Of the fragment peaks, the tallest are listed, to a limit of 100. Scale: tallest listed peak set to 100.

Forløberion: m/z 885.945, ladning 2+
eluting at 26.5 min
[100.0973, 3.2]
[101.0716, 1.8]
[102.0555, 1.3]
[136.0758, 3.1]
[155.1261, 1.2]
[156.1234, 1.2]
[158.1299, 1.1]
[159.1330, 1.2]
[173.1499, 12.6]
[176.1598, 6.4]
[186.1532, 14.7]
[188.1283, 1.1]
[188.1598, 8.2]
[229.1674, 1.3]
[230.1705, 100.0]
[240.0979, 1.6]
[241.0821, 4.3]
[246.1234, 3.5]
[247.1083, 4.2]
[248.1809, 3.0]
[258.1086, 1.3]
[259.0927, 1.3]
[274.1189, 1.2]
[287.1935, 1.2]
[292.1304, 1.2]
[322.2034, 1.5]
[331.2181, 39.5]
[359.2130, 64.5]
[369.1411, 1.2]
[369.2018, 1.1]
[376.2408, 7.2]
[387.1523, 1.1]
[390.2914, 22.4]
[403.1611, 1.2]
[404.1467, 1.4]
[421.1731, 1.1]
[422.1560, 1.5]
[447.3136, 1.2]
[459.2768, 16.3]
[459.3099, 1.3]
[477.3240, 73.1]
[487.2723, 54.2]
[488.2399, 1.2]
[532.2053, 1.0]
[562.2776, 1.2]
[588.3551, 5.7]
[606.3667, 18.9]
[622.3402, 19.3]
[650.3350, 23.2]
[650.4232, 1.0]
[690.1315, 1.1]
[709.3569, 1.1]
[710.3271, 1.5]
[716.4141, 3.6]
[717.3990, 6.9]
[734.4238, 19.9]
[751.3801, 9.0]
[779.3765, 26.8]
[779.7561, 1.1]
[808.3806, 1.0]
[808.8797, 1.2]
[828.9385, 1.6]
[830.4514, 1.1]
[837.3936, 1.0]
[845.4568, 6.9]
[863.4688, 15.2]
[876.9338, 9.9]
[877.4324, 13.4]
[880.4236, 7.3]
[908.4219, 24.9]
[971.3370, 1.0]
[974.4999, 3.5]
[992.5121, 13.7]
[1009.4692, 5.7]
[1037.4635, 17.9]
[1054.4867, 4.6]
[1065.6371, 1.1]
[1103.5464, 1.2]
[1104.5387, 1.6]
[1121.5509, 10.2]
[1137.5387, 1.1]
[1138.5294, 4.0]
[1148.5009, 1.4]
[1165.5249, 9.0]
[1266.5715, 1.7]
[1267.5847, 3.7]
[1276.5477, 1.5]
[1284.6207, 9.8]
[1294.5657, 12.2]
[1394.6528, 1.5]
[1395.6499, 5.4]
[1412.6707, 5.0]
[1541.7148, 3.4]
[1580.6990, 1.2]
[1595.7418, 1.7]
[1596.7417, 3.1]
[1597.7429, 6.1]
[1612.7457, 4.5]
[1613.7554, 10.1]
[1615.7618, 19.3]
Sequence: no confident match

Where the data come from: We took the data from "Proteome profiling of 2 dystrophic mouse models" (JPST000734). The sample is from Mus musculus. Conditions of this sample: strain: C57BL/6 background; material: tibialis anterior muscle; health: mixed: healthy and Duchenne muscular dystrophy models; multiplexed genotypes: wild type, mdx, mdx52 (3 mice each); fraction: IEF fraction 39. Proteolysis was carried out with trypsin. Fragmentation: HCD; instrument: Q Exactive.